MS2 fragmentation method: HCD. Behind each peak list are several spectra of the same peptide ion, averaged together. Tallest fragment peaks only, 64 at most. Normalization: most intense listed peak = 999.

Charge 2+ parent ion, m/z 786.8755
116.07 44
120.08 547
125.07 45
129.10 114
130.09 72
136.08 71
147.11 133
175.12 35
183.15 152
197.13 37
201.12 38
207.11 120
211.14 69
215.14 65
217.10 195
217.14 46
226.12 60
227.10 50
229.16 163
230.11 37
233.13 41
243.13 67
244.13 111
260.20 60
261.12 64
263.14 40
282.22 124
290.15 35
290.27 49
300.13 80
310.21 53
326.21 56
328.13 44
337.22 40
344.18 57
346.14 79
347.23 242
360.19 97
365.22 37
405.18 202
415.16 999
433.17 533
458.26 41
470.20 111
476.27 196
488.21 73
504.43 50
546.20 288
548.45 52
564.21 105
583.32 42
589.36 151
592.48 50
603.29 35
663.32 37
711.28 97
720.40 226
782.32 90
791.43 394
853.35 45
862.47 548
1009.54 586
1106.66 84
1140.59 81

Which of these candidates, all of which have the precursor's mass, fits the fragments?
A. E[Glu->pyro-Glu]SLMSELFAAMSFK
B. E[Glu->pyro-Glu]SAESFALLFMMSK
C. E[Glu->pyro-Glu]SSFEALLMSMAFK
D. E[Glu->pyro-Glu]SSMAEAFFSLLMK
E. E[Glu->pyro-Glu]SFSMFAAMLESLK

It's E: E[Glu->pyro-Glu]SFSMFAAMLESLK.

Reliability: very high
Annotation: 147.11 y1+, 260.20 y2+, 347.23 y3+, 476.27 y4+, 589.36 y5+, 720.40 y6+, 791.43 y7+, 862.47 y8+, 1009.54 y9+, 1140.59 y10+, 346.14 b3+, 433.17 b4+, 564.21 b5+, 711.28 b6+, 782.32 b7+, 853.35 b8+, 129.10 y1-H2O+, 130.09 y1-NH3+, 458.26 y4-H2O+, 328.13 b3-H2O+, 415.16 b4-H2O+, 546.20 b5-H2O+, 405.18 a4+, 201.12 SL internal, 215.14 LE-CO internal, 243.13 LE internal, 290.15 FAA internal, 120.08 imm. F